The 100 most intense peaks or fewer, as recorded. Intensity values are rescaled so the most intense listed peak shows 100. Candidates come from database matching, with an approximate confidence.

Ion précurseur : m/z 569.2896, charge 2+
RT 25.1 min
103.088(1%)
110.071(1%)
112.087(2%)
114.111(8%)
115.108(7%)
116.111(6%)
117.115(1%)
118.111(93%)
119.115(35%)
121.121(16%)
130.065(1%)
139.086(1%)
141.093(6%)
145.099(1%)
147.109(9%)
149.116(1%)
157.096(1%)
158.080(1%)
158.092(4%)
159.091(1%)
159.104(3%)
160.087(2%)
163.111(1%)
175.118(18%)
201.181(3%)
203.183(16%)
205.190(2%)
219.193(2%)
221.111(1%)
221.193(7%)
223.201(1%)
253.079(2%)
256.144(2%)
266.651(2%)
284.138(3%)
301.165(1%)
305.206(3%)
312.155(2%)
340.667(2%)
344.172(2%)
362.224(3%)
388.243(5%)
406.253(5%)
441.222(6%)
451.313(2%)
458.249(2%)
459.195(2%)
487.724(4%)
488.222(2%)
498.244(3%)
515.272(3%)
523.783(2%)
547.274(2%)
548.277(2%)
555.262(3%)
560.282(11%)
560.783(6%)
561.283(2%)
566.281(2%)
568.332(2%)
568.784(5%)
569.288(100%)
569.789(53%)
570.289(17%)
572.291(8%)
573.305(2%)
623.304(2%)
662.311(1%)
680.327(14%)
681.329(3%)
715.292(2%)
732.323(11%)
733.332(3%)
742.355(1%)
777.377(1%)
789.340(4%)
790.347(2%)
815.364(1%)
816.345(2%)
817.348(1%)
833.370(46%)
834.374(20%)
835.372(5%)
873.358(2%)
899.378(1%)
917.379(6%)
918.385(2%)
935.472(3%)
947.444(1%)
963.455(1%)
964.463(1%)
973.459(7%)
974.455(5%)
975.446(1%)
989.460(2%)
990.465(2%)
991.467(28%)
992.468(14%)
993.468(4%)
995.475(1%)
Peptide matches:
1. [iTRAQ8plex]-TC[Carbamidomethyl]GGPWR, 99%
Elemental formula: C42[13C]7H76N15[15N]O13S
Error: -5.0 ppm
Share of listed intensity explained: 63%
Neutral mass: 1136.565 Da
Fragment ions:
ion	m/z
y1	175.118
y3	458.249
y4	515.272
y5	572.291
y6	732.323
b1	406.253
b2	566.281
b3	623.304
b4	680.327
b5	777.377
b6	963.455
y1-NH3	158.092
y2-NH3	344.172
y3-NH3	441.222
y4-NH3	498.244
y5-NH3	555.262
y6-NH3	715.292
b4-H2O	662.311
precursor-H2O++	560.282
precursor++	569.288
R-NH3 immonium	112.087
W immonium	159.091
reporter ion	114.111
reporter ion	115.108
reporter ion	116.111
reporter ion	117.115
reporter ion	118.111
reporter ion	119.115
reporter ion	121.121
precursor-H2O++ iso1	560.783
precursor-H2O++ iso2	561.283
precursor++ iso1	569.789
precursor++ iso2	570.289
b4 iso1	681.329
y6 iso1	733.332
b6 iso1	964.463

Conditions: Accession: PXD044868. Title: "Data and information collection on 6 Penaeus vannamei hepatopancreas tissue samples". The sample was obtained from Penaeus vannamei. Hepatopancreas protein extraction, iTRAQ labelling of pooled subgroups (3 per group), LC-MS/MS on a Q Exactive HF. Recorded for this sample: material: hepatopancreas; treatment: white spot syndrome virus infection; time: 12 h post infection. Cleavage enzyme: trypsin. Instrument | Q Exactive HF.